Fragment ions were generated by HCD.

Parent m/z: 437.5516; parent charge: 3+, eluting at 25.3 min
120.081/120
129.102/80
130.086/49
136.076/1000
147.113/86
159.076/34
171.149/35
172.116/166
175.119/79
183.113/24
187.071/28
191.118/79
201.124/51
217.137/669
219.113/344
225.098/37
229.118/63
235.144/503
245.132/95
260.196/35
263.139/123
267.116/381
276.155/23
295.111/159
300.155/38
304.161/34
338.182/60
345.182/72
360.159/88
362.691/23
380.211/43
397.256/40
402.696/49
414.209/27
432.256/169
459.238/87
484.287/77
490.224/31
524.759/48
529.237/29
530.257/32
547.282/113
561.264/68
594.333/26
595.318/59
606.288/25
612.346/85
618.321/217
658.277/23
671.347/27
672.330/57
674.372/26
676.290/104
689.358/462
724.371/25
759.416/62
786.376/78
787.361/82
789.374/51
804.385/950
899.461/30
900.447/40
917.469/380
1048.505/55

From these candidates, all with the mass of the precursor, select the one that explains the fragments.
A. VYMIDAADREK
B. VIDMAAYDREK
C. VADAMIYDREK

(A)
Tally of matched b and y ions: 15 for A, 6 for B and 5 for C.

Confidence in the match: 99%
What each peak is:
* 136.076 = imm(Y)
* 804.385 = y7
* 235.144 = a2
* 689.358 = y6
* 267.116 = internal-YM-28
* 917.469 = y8
* 618.321 = y5
* 432.256 = y3
* 295.111 = internal-YM
* 263.139 = b2
* 547.282 = y4
* 245.132 = b2-18
* 360.159 = internal-MID
* 459.238 = y8^2
* 147.113 = y1
* 787.361 = y7-17
* 129.102 = y1-18
* 786.376 = y7-18
* 345.182 = y6^2
* 229.118 = internal-ID
* 672.330 = y6-17
* 1048.505 = y9
* 201.124 = internal-ID-28
* 402.696 = y7^2
* 130.086 = y1-17
* 524.759 = y9^2
* 900.447 = y8-17
* 300.155 = internal-IDA
* 159.076 = internal-DA-28
* 530.257 = y4-17
* 899.461 = y8-18
* 187.071 = internal-DA
* 671.347 = y6-18
* 414.209 = internal-AADR
* 606.288 = y10^2
* 276.155 = y2